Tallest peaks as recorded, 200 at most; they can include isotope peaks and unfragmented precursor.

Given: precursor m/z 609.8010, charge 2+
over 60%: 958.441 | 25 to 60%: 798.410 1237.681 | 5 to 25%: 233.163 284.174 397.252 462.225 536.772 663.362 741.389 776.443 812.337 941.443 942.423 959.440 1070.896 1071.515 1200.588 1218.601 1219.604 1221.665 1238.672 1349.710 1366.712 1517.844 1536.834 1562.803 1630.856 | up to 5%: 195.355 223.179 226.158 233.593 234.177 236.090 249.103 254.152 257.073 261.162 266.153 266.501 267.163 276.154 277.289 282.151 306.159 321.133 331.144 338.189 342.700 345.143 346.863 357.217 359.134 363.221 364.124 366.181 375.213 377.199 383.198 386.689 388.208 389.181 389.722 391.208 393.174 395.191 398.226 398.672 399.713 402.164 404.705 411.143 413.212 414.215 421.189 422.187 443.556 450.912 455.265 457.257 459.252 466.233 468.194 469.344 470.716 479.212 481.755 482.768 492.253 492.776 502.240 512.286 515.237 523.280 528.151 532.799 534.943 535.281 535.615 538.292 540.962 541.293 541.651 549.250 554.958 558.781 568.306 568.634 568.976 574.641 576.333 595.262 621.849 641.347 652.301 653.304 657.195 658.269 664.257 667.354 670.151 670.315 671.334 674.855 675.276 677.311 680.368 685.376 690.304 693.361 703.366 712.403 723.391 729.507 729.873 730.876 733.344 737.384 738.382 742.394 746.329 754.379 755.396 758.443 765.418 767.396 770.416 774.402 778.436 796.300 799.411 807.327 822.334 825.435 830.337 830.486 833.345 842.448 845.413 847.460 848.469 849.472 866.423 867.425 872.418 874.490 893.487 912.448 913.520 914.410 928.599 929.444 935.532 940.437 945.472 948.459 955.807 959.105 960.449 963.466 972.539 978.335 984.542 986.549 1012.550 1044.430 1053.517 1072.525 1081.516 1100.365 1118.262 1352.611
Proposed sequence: FIC[+57.0215]GTQDIHK
Estimated probability: 0.99
Mods: carbamidomethylation on C3; Chemical formula: C53H83N15O16S; Error: +0.9 ppm; Explained intensity: 33%; Species: Flavobacterium johnsoniae; Residues whose order the peaks leave open: T5-Q6, H9-K10
Assignments: {"233.16": "a2", "261.16": "b2", "284.17": "y2", "331.14": "int. IC[+57.0215]G", "345.14": "int. TQD", "397.25": "y3", "399.71": "y7^2", "402.16": "int. GTQD", "421.19": "b3", "470.72": "y8-18^2", "512.29": "y4", "690.30": "b6-17", "723.39": "y6-18", "741.39": "y6", "742.39": "y6 isotope", "798.41": "y7", "799.41": "y7 isotope", "822.33": "b7", "940.44": "y8-18", "958.44": "y8", "959.44": "y8 isotope", "960.45": "y8 2nd isotope", "1053.52": "y9-18", "1071.52": "y9", "1072.53": "y9 isotope", "1218.60": "prec", "1219.60": "prec isotope"}

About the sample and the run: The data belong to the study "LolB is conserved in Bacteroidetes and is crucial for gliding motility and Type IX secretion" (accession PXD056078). Taxonomy: Flavobacterium johnsoniae. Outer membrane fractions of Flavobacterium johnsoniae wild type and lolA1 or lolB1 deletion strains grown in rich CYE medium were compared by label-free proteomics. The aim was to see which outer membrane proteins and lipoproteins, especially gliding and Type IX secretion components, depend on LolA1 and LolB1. The peptides result from digestion with trypsin. MS/MS acquired on timsTOF Pro.